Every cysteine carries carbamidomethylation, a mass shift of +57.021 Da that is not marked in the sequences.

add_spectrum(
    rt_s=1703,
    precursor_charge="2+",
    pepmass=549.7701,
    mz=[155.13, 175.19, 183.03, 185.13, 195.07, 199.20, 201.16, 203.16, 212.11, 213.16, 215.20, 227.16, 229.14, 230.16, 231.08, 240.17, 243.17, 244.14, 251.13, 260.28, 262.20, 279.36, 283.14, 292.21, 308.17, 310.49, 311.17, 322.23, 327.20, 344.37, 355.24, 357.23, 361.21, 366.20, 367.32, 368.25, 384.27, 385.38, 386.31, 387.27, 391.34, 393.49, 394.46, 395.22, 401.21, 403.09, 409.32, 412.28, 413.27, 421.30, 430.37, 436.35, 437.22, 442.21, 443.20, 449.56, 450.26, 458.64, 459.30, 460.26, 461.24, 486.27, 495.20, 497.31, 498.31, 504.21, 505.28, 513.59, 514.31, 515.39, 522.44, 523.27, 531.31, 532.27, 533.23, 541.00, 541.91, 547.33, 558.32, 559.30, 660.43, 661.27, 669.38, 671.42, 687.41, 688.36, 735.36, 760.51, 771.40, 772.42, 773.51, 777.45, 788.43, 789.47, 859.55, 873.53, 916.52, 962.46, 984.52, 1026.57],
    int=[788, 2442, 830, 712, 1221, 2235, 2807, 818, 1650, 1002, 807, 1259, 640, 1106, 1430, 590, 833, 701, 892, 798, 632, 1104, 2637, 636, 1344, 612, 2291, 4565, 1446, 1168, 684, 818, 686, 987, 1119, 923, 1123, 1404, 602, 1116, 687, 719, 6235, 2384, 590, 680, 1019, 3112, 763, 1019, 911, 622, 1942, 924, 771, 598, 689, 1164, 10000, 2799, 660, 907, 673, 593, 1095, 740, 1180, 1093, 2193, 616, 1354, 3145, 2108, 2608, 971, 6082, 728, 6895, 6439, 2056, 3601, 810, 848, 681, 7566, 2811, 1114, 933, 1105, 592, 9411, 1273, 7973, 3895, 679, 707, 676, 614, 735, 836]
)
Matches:
* (pyro)-QAGATEVHFR - 99%
Monoisotopic mass: 1097.5254 Da; Precursor mass error: +0.2 ppm; Residues the ladder does not order: Q1-A2
Ions assigned:
155.13 → a2
175.19 → y1
183.03 → b2
212.11 → a3
240.17 → b3
283.14 → a4
311.17 → b4
322.23 → y2
344.37 → y5^2+
384.27 → a5
412.28 → b5
413.27 → b5 isotope
430.37 → y7^2+
442.21 → y3-17
459.30 → y3
460.26 → y3 isotope
523.27 → b6-18
541.00 → p-18^2+
558.32 → y4
559.30 → y4 isotope
669.38 → y5-18
687.41 → y5
688.36 → y5 isotope
771.40 → y6-17
772.42 → y6-17 isotope
777.45 → b8
788.43 → y6
789.47 → y6 isotope
859.55 → y7
916.52 → y8

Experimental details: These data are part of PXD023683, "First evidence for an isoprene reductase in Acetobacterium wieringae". Recorded for this sample: organism: enrichment culture (Acetobacterium wieringae and Comamonas sp.); material: cells; medium: H2/bicarbonate minimal medium; treatment: isoprene; time: 10 days. The peptides result from digestion with trypsin. Precursors were fragmented using HCD; instrument: Orbitrap Fusion Lumos. Fragment m/z values are accurate only to about 0.5.